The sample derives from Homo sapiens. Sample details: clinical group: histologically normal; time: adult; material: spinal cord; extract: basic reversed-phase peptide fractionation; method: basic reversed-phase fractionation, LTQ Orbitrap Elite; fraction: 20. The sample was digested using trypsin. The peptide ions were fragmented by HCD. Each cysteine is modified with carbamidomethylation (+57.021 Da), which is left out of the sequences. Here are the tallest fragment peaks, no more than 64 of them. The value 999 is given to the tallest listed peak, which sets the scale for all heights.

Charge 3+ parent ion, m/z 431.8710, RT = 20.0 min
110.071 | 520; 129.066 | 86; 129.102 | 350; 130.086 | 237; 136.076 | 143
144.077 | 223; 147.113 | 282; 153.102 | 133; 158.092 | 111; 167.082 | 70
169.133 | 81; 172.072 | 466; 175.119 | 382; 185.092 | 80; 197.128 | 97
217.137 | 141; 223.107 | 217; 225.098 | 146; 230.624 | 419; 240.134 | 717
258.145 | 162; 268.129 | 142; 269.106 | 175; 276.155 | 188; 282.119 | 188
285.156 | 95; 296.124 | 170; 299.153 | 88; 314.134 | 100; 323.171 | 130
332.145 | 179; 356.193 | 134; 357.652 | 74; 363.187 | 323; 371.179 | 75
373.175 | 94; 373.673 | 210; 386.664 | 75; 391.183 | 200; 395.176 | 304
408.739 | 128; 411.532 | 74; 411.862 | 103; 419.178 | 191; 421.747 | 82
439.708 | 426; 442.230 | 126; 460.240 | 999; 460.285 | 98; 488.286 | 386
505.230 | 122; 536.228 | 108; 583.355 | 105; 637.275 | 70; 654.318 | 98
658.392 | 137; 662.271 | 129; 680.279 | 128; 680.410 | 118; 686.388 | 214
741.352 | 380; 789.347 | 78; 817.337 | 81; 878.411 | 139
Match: (carb)-QLMHSGHPSEK - very strong, 99%
Modified residues: carbamylation on the N-terminus; Molecular formula: C53H84N18O18S; Calculated monoisotopic mass: 1292.5932 Da; Error: -1.5 ppm; Matched intensity: 58%; Bond coverage: 10 of 10; Source protein: Spectrin beta chain, non-erythrocytic 1 (SPTBN1, Q01082); Location: 914-924
Peaks accounted for:
460.240 → y4+
110.071 → Imm-H
172.072 → b1+
439.708 → y8++
230.624 → y4++
741.352 → y7+
129.102 → y1-H2O+
363.187 → y3+
147.113 → y1+
130.086 → y1-NH3+
144.077 → a1+
419.178 → int. HSGH
276.155 → y2+
282.119 → int. HSG
269.106 → int. MH
296.124 → int. PSE-H2O
258.145 → y2-H2O+
225.098 → int. HS
268.129 → b2-NH3+
878.411 → y8+
680.279 → b6-NH3+
442.230 → y4-H2O+
505.230 → y9++
536.228 → b4-NH3+
314.134 → int. PSE
654.318 → y6+
285.156 → b2+
299.153 → y5++
817.337 → b7-NH3+
185.092 → int. PS
371.179 → y7++
167.082 → int. PS-H2O